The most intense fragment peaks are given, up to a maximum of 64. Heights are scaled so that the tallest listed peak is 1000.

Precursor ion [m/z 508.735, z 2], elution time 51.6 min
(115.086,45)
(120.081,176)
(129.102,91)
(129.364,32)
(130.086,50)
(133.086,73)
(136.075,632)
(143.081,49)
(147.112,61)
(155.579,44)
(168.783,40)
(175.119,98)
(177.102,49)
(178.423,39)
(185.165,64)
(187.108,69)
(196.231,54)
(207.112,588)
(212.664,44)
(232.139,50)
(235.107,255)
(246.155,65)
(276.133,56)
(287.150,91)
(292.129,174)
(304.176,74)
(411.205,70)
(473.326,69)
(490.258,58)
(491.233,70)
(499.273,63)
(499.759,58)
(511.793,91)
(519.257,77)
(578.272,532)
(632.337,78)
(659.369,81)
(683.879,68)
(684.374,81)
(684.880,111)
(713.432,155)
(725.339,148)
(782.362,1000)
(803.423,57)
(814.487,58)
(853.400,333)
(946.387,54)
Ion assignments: y1 +R at 175.119, y2 +G at 232.139, y6 at 578.272, y7 +F at 725.339, y8 +G at 782.362, y9 +A at 853.400, b2 +YA at 235.107, b3 +G at 292.129, a2 at 207.112, AGF internal at 276.133, imm. F at 120.081, imm. Y at 136.075
Best hit: YAGFAGSMGR
ID confidence: 99%
Close rivals: nothing close
PTMs: none
Elemental formula: C44H65N13O13S
Backbone bonds with an ion: 6 of 9
Termini: one end was not made by the enzyme

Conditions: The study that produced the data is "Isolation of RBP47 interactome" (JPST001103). Taxon: Arabidopsis thaliana. The protein sample was treated with trypsin for digestion. Instrument | LTQ Orbitrap.